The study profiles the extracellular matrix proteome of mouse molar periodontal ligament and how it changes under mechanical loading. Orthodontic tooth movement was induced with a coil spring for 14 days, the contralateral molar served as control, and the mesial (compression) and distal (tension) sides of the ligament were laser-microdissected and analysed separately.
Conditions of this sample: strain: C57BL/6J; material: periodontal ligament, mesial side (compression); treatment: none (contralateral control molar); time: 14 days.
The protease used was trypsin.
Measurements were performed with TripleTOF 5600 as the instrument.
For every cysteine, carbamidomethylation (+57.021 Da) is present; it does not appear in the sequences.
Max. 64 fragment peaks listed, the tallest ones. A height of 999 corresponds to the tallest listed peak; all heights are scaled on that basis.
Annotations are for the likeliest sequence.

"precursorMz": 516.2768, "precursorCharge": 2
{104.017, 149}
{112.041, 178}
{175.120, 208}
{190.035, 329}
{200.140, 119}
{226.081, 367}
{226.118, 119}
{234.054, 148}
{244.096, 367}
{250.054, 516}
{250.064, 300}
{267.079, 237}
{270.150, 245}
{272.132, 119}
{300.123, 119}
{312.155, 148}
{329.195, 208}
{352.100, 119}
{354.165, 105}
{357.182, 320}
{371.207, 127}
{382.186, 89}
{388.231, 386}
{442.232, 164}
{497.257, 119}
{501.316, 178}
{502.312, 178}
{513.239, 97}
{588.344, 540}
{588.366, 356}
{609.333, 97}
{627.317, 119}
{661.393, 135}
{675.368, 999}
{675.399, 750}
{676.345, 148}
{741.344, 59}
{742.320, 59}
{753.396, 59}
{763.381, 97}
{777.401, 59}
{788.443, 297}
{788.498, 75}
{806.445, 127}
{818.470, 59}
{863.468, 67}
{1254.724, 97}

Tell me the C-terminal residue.
Arginine [R].

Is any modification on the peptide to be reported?
Yes, it is modified: acetylation on the N-terminus.

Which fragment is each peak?
mz,ion
175.120,y1 +R
388.231,y3 +VN
501.316,y4 +I
588.344,y5 +S
675.368,y6 +S
244.096,b2 +[+42.0106]-SN
357.182,b3 +I
272.132,y2-NH3
371.207,y3-NH3
226.081,b2-H2O
513.239,b5-H2O

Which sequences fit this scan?
[+42.0106]-SNISSIVNR
P(correct): 99%

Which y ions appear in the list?
y1, y3, y4, y5 and y6.

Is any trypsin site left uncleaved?
The peptide contains none.

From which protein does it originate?
Aldehyde dehydrogenase, dimeric NADP-preferring (Aldh3a1, P47739), residues 2 to 10; it is shared, with other genes numbering 1.